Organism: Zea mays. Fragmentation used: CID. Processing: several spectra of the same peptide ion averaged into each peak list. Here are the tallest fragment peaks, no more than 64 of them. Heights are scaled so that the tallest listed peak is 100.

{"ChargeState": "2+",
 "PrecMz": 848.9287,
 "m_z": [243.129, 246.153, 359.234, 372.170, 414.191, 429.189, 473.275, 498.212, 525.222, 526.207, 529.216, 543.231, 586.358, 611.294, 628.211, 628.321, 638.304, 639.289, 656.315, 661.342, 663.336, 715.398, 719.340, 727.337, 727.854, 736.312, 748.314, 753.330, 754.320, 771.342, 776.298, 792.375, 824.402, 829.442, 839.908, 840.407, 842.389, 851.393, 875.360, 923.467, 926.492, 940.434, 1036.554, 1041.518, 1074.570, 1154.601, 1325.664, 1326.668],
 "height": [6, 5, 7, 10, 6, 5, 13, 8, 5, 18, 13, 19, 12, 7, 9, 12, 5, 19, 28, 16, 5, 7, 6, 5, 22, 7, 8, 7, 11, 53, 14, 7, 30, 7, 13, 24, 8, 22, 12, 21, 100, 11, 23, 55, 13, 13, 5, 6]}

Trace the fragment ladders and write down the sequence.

Precursor record: m/z 848.9287 | charge 2+ | neutral mass 1695.843 Da.

y fragments, read from the C-terminus, starting with one water and one proton (19.018):
y2 246.153: +227.135 = a gap that could be A + R, or L/I + N, or Q + V
y3 359.234: +113.081 = L/I
y4 473.275: +114.041 = N
y5 586.358: +113.083 = L/I
y6 715.398: +129.040 = E
y7 829.442: +114.044 = N
y8 926.492: +97.050 = P
y9 1041.518: +115.026 = D
y10 1154.601: +113.083 = L/I
y12 1325.664: +171.063 = a gap that could be G + N
From the final y ion to the full peptide (MH+): 371.19 = a gap (residues unknown)

With a proton (1.007) as the starting point, the b ladder from the N-terminus reads:
b2 243.129: +242.122 = a gap that could be E + L/I, or K + N
b3 372.170: +129.041 = E
b4 429.189: +57.019 = G
b5 543.231: +114.042 = N
b6 656.315: +113.084 = L/I
b7 771.342: +115.027 = D

So far the sequence reads [gap 242.122]EGNLDPNELNL[gap 227.135], with masses in place of the unread parts. L = Leu or Ile.

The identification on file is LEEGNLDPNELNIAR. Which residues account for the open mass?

242.122: LE, 242.127 by calculation
227.135: AR, 227.138 by calculation
The peptide's calculated mass is 1695.843 Da.

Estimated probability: 99%
Fragment assignments: y2 (246.153); y3 (359.234); y4 (473.275); y5 (586.358); y6 (715.398); y7 (829.442); y8 (926.492); y9 (1041.518); y10 (1154.601); y12 (1325.664); y12(2+) (663.336); y13(2+) (727.854); y14(2+) (792.375); b2 (243.129); b3 (372.170); b4 (429.189); b5 (543.231); b6 (656.315); b7 (771.342); y13-17(2+) (719.340); b5-18 (525.222); b5-17 (526.207); b6-18 (638.304); b6-17 (639.289); b7-18 (753.330); b7-17 (754.320); a6 (628.321); precursor-18(2+) (839.908); precursor-17(2+) (840.407); EGNL internal (414.191); y12 isotope (1326.668)